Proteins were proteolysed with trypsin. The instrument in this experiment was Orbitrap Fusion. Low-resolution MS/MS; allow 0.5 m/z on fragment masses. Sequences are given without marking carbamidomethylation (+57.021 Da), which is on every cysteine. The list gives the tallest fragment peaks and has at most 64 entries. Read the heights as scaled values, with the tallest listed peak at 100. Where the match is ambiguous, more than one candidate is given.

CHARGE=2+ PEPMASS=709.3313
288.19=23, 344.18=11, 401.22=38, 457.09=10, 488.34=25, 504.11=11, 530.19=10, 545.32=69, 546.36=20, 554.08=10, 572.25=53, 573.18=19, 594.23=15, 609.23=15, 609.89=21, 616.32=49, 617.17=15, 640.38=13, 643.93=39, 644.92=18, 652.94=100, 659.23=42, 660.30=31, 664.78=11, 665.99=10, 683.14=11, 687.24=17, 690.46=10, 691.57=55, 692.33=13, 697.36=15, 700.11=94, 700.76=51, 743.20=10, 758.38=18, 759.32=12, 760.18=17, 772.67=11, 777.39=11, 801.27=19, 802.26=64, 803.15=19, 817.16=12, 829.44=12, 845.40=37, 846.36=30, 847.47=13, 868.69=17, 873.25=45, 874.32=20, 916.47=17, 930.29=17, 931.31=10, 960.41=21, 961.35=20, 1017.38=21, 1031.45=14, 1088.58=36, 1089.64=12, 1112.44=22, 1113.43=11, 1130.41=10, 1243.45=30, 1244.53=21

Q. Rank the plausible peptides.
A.
#1 [+42.0106]-ASEGDDNAAGSLLR [99%]

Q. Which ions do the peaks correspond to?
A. 652.94 y13++ | 700.11 parent-H2O++ | 545.32 y5+ | 802.26 b8+ | 616.32 y6+ | 873.25 b9+ | 401.22 y3+ | 1088.58 y11+ | 1243.45 b13+ | 488.34 y4+ | 288.19 y2+ | 1112.44 b12-H2O+ | 1017.38 b11+ | 1244.53 b13+ 13C | 546.36 y5+ 13C | 874.32 b9+ 13C | 803.15 b8+ 13C | 916.47 y9+ | 930.29 b10+ | 609.23 y12++ | 617.17 b6+ | 1031.45 y10+ | 1089.64 y11+ 13C | 344.18 y7++ | 1130.41 b12+ | 931.31 b10+ 13C

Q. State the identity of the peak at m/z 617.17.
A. The ion at m/z 617.17 is b6+, corresponding to the first 6 residues (ASEGDD), charge 1+.

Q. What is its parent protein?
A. UspA domain-containing protein (KP509_18G028900, A0A8T2SQH8), residues 2 to 15.